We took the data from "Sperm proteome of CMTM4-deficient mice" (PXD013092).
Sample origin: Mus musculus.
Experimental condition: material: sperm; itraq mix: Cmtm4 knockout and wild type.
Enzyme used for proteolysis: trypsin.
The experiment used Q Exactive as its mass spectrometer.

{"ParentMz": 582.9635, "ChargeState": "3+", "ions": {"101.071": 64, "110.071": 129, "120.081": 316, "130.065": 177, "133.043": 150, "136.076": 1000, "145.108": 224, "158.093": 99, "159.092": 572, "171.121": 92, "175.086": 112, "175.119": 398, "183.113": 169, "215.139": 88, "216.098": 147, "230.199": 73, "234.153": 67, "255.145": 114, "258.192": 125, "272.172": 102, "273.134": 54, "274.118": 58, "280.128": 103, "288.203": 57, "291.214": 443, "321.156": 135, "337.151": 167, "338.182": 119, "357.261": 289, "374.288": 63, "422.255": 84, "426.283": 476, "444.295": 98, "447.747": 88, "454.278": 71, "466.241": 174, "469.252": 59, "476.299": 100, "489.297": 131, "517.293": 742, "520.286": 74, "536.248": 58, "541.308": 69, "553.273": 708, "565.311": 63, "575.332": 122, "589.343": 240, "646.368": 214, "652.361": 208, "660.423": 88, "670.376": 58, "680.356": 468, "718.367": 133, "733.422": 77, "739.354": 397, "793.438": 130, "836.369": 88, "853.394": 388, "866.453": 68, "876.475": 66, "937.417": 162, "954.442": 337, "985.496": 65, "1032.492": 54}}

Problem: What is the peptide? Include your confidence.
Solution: (+144.10)-LVC(+57.02)YLTNWSQYR
Estimated confidence: secure
Not ruled out: none

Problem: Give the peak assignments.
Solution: 101.071 Q immonium, 133.043 C(cam) immonium, 136.076 Y immonium, 145.108 whole tag, 158.093 y1-NH3, 159.092 W immonium, 175.119 y1, 215.139 internal LT, 216.098 internal TN, 230.199 a1, 258.192 b1, 274.118 internal WS, 321.156 y2-NH3, 338.182 y2, 357.261 b2, 466.241 y3, 489.297 a3, 517.293 b3, 536.248 y4-NH3, 553.273 y4, 652.361 a4, 680.356 b4, 739.354 y5, 793.438 b5, 836.369 y6-NH3, 853.394 y6, 876.475 b6-H2O, 937.417 y7-NH3, 954.442 y7

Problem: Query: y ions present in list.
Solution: y1, y2, y3, y4, y5, y6 and y7.

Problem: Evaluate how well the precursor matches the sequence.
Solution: Compared with the calculated m/z (582.9633), the error amounts to +0.3 ppm.